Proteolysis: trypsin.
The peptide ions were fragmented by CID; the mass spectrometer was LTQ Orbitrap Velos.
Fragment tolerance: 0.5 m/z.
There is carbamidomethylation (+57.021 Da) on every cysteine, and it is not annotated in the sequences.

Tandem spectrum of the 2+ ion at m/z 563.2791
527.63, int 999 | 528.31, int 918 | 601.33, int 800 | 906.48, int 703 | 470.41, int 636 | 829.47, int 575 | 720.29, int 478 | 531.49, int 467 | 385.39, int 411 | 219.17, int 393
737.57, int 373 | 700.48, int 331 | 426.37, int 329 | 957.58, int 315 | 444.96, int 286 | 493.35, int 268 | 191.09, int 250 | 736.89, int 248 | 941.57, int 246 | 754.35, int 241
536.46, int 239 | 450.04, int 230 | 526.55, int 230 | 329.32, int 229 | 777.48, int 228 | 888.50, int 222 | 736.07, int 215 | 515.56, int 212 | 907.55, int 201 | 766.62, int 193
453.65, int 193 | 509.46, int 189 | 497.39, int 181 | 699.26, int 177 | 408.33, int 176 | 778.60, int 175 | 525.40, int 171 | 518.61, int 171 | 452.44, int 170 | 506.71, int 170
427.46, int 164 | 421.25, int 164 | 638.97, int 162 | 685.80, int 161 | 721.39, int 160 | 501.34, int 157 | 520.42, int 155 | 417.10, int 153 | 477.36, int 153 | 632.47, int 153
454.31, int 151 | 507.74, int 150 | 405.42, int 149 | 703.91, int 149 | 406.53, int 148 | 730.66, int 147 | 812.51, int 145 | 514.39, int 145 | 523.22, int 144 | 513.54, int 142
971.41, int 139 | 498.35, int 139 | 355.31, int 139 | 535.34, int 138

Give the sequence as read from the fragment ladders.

Precursor record: m/z 563.2791 | charge 2+ | neutral mass 1124.544 Da.

Reading the y ions from the C-terminus, with water plus a proton (19.018) as the start:
y(n) 385.39: +366.37 = residues not identified by this step
y(n) 514.39: +129.00 = E
y(n) 601.33: +86.94 = S
y(n) 700.48: +99.15 = V
y(n) 829.47: +128.99 = E
y(n) 957.58: +128.11 = K/Q
End of the y ladder to MH+: 167.97 = possibly A + P

Series: b; read from: N-terminus; start: a proton (1.007):
b(n) 426.37: +425.36 = residues not identified by this step
b(n) 525.40: +99.03 = V
b(n) 812.51: +287.11 = possibly M + R, or T + W
b(n) 941.57: +129.06 = E
Taking water and the last b ion from MH+ leaves 165.97 = residues not identified by this step

Joining the ladders at b 812.51 and y 385.39: 71.34 = A

These singly charged ions give only part of the sequence: <167.97>(K/Q)EVSEAE<165.97>.

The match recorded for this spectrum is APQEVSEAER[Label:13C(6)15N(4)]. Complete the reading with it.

- AP: calculated 168.090, observed 167.97
- R[Label:13C(6)15N(4)]: calculated 166.109, observed 165.97
The peptide's calculated mass is 1124.534 Da.

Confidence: firm
Matched peaks: 385.39 y3, 514.39 y4, 601.33 y5, 700.48 y6, 829.47 y7, 957.58 y8, 426.37 b4, 525.40 b5, 812.51 b8, 941.57 b9, 408.33 b4-H2O, 497.39 a5 or y4-NH3